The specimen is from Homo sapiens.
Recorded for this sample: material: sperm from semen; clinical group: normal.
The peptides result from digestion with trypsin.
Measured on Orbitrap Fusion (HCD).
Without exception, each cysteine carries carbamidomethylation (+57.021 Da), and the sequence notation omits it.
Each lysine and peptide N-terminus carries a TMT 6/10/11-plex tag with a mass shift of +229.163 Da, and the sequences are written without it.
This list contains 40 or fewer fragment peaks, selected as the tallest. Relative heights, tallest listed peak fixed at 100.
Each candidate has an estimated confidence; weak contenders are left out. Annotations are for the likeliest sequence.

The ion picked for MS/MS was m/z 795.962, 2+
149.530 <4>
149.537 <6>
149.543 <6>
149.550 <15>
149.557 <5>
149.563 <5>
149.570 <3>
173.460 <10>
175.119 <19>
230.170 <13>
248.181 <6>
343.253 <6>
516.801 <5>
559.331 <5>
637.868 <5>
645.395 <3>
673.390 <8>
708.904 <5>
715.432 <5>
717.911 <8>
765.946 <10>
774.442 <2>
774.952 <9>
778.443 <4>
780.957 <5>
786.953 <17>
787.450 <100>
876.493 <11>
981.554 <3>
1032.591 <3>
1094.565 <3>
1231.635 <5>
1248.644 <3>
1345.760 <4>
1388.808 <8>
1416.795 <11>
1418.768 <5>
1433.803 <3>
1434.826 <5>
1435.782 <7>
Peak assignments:
m/z 175.12: y1+ +R
m/z 876.49: y8+
m/z 1032.59: y9+ +R
m/z 516.80: y9++
m/z 343.25: b1+ +I
m/z 559.33: b3+ +SE
m/z 715.43: b4+ +R
m/z 637.87: b9++
m/z 1345.76: b10+ +A
m/z 673.39: b10++
m/z 1416.80: b11+ +A
m/z 708.90: b11++
m/z 1231.64: y11-NH3+
m/z 981.55: b7-NH3+
m/z 1388.81: a11+
m/z 786.95: parent-H2O++
m/z 787.45: parent-NH3++
m/z 230.17: whole tag
Proposed peptide: ISERPSVYLAAR - 0.99
Elemental formula: C68[13C]4H120N19[15N]O20 | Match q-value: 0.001 | From protein: Cylicin-2 (CYLC2, Q14093) | Taxon: Homo sapiens | Observed mass: 1589.909 Da | Stretches of unproven order: S2-E3, P5-L9